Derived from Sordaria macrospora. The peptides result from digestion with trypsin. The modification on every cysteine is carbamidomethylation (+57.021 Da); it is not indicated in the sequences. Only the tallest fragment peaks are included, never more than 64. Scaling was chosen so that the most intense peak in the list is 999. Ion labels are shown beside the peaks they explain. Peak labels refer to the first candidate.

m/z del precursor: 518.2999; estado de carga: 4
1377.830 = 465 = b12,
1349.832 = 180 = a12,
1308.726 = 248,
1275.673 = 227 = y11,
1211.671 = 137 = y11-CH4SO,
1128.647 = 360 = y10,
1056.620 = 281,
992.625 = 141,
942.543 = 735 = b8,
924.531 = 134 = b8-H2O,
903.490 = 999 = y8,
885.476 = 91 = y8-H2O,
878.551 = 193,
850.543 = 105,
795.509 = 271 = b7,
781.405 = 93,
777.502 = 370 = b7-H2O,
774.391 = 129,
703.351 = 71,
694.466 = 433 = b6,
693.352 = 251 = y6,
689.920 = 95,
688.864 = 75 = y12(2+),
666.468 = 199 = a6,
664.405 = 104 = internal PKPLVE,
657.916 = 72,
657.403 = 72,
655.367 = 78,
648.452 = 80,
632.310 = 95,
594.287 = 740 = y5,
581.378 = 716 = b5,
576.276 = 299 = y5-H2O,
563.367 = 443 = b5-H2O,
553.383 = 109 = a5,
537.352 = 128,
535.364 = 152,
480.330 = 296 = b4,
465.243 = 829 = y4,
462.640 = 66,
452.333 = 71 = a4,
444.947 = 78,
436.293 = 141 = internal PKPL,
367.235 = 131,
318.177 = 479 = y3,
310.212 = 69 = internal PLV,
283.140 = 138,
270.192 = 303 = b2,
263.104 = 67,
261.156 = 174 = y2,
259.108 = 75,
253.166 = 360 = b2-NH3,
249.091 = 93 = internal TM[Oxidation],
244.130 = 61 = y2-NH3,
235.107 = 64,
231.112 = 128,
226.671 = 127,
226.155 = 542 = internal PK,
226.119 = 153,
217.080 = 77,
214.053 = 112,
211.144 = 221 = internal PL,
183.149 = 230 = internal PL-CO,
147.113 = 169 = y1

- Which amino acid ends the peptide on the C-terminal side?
  Lysine (K).

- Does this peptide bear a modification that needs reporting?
  Yes, it is modified: oxidation on M8.

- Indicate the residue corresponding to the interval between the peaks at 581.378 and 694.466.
  The gap equals 113.088 and corresponds to leucine or isoleucine (L/I), which has a residue mass of 113.084.

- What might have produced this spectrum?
  * LRPLTLTM[Oxidation]PKPLVEFGNK [99%]